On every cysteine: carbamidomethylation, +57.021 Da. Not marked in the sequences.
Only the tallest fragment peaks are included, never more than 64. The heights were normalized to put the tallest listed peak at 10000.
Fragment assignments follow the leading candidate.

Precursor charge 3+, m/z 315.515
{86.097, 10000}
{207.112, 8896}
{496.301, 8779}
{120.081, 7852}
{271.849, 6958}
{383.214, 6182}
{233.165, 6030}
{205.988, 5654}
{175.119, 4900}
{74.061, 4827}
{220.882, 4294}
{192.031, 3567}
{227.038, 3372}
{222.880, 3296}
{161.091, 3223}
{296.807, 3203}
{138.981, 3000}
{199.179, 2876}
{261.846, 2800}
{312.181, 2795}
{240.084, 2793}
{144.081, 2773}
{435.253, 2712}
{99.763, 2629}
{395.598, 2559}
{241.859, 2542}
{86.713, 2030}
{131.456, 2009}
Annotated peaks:
175.12 → y1
312.18 → y2
383.21 → y3
496.30 → y4
74.06 → a1
161.09 → a2
86.10 → Imm-L/I
120.08 → Imm-F
Ranking:
- TSFIIAHR (98%)
Elemental formula: C43H69N13O11 | Theoretical neutral mass: 943.5240 Da | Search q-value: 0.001 | Protein match: ABC transporter, ATP-binding/permease protein (SP_1357, A0A0H2UQN6) | Location: 543-550 | Species: Streptococcus pneumoniae | Measured neutral mass: 943.523 Da

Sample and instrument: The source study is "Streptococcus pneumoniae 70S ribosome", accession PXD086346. The sample was taken from Streptococcus pneumoniae TIGR4. Conditions of this sample: strain: TIGR4; material: purified 70S ribosome; genotype: wild type; extract: in-gel trypsin digest, three gel slices. Enzyme used for proteolysis: trypsin. The mass spectrometer was Q Exactive HF.